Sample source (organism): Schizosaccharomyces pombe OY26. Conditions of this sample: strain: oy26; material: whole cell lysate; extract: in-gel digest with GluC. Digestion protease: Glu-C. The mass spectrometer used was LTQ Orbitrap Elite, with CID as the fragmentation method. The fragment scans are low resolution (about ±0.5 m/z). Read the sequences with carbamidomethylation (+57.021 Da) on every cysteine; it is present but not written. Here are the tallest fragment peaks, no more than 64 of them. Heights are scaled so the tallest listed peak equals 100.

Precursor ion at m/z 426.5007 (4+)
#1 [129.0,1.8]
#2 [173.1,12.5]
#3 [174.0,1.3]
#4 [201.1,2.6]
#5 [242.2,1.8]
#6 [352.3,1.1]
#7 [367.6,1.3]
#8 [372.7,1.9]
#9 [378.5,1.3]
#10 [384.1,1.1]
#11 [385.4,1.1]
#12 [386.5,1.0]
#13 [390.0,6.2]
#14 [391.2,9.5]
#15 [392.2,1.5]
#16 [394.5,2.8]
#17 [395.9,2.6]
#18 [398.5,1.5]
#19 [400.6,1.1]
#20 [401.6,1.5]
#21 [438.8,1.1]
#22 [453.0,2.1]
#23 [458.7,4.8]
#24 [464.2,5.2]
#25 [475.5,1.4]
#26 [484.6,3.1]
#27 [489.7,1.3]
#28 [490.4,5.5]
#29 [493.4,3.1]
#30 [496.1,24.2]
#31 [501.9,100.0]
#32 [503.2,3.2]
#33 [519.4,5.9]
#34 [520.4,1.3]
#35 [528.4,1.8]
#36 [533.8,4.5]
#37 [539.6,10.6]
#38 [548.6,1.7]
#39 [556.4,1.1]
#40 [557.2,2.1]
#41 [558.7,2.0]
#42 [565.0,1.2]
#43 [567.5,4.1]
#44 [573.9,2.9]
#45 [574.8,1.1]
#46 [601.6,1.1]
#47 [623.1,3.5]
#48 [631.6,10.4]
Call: SLLKKKKTQEQSRE (confident)
Formula: C72H131N23O24; Theoretical neutral mass: 1701.9737 Da; Intensity explained: 67%; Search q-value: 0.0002; Protein match: Large ribosomal subunit protein uL30C (rpl701, O60143); Position in protein: 19-32; Protein's organism: Schizosaccharomyces pombe; Precursor neutral mass: 1701.974 Da
Explained peaks: 391.2: y3 +SRE; 503.2: y8^2+; 567.5: y9^2+ +K; 631.6: y10^2+ +K; 501.9: y12^3+ +LK; 539.6: y13^3+ +L; 201.1: b2 +SL; 173.1: a2; 496.1: y12-17^3+ or y12-18^3+; 392.2: y3 M+1